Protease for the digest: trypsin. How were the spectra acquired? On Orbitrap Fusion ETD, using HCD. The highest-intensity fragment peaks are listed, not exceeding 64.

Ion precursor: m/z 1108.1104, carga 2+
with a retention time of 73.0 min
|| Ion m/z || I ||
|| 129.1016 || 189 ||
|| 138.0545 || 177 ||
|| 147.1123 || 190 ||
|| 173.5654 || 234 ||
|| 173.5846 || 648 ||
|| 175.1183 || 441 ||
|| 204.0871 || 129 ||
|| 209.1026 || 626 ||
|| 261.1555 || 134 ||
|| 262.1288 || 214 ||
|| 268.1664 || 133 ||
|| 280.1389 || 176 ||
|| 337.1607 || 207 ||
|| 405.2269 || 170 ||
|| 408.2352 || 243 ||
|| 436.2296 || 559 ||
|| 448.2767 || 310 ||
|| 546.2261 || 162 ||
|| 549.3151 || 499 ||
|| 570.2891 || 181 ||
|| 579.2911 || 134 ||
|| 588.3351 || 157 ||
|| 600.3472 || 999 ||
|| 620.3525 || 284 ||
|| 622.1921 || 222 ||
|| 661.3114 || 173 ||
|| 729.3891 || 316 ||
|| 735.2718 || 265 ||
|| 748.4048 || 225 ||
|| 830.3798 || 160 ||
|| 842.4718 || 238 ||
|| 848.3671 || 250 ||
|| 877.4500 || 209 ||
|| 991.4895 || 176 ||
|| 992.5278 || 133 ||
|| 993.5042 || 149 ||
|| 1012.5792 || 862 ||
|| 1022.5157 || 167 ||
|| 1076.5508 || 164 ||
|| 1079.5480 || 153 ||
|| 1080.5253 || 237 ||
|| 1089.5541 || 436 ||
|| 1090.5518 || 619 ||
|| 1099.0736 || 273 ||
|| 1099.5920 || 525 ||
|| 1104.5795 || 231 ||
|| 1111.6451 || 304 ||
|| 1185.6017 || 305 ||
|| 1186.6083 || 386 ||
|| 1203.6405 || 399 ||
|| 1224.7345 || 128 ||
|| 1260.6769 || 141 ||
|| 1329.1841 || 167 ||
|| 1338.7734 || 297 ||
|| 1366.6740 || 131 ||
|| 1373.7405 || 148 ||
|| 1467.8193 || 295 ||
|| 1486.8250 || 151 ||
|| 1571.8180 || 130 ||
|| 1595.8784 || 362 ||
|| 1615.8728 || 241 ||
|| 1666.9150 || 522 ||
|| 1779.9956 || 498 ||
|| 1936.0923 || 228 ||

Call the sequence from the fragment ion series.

For the precursor at m/z 1108.1104 in charge state 2+, the neutral mass is 2214.206 Da.

y ladder, starting at 19.018 for water plus a proton, read from the C-terminus:
y1 175.1183: +156.1005 = R
y(n) 600.3472: +425.2289 = a gap, left open
y(n) 729.3891: +129.0419 = E
y(n) 842.4718: +113.0827 = L/I
y(n) 1012.5792: +170.1074 = a gap that could be A + V, or G + L/I
y(n) 1111.6451: +99.0659 = V
y(n) 1224.7345: +113.0894 = L/I
y(n) 1338.7734: +114.0389 = N
y(n) 1467.8193: +129.0459 = E
y(n) 1595.8784: +128.0591 = Q
y(n) 1666.9150: +71.0366 = A
y(n) 1779.9956: +113.0806 = L/I
y(n) 1936.0923: +156.0967 = a gap that could be R, or G + V
Difference between MH+ and the last y ion: 279.12 = a gap, left open

From a start of one proton (1.007), the b ions read from the N-terminal end:
b2 209.1026: +208.0953 = a gap that could be A + H
b3 280.1389: +71.0363 = A
b4 337.1607: +57.0218 = G
b5 436.2296: +99.0689 = V
b6 549.3151: +113.0855 = L/I
b7 620.3525: +71.0374 = A
b8 748.4048: +128.0523 = Q
b9 877.4500: +129.0452 = E
b10 991.4895: +114.0395 = N
b11 1104.5795: +113.0900 = L/I
b12 1203.6405: +99.0610 = V
b13 1260.6769: +57.0364 = G
b(n) 1615.8728: +355.1959 = a gap, left open

Given the precursor mass, the b ion at 1260.6769 and the y ion at 842.4718 break bonds that are 113.07 apart: L/I

What the steps support is [gap 208.0953]AGVLAQENLVGLLE[gap 425.2289]R; they leave the rest open. Read L as L or I.

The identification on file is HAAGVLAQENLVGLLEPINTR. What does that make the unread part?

208.0953 Da is HA, whose residues add up to 208.096.
425.2289 Da is PINT, whose residues add up to 425.227.
Peptide mass: 2214.212 Da (calculated).

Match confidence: firm, 99%
Annotated peaks:
| m/z | ion |
|---|---|
| 175.1183 | y1 |
| 600.3472 | y5 |
| 729.3891 | y6 |
| 842.4718 | y7 |
| 1012.5792 | y9 |
| 1111.6451 | y10 |
| 1224.7345 | y11 |
| 1338.7734 | y12 |
| 1467.8193 | y13 |
| 1595.8784 | y14 |
| 1666.9150 | y15 |
| 1779.9956 | y16 |
| 1936.0923 | y18 |
| 209.1026 | b2 |
| 280.1389 | b3 |
| 337.1607 | b4 |
| 436.2296 | b5 |
| 549.3151 | b6 |
| 620.3525 | b7 |
| 748.4048 | b8 |
| 877.4500 | b9 |
| 991.4895 | b10 |
| 1104.5795 | b11 |
| 1203.6405 | b12 |
| 1260.6769 | b13 |
| 1373.7405 | b14 |
| 1486.8250 | b15 |
| 1615.8728 | b16 |
| 262.1288 | b3-H2O |
| 1186.6083 | b12-NH3 |
| 408.2352 | a5 |
| 1099.5920 | precursor-NH3 2+ |